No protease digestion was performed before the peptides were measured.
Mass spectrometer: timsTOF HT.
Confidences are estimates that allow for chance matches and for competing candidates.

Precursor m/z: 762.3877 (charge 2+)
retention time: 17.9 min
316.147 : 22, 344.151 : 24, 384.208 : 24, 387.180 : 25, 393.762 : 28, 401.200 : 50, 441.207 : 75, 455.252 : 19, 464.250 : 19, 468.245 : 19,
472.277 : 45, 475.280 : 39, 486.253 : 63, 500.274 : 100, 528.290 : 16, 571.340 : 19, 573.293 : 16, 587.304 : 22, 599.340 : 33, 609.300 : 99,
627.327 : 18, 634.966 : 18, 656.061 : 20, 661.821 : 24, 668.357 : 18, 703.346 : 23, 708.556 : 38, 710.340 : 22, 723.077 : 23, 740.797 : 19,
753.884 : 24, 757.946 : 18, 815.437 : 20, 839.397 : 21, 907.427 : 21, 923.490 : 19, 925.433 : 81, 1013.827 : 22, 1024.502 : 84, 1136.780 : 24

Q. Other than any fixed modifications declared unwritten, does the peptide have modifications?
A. None.

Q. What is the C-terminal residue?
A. It is histidine (H).

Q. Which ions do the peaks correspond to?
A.
m/z 344.15: y3 +STH
m/z 441.21: y4 +P
m/z 609.30: y6 +PA
m/z 710.34: y7 +T
m/z 925.43: y9 +SQ
m/z 1024.50: y10 +V
m/z 401.20: b4
m/z 500.27: b5 +V
m/z 599.34: b6 +V
m/z 907.43: y9-H2O
m/z 661.82: y13-NH3++
m/z 668.36: b7-H2O
m/z 472.28: a5
m/z 571.34: a6
m/z 753.88: precursor-NH3++
m/z 316.15: int. SEV

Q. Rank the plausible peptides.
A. AISEVVSQTPAPSTH, probability 99%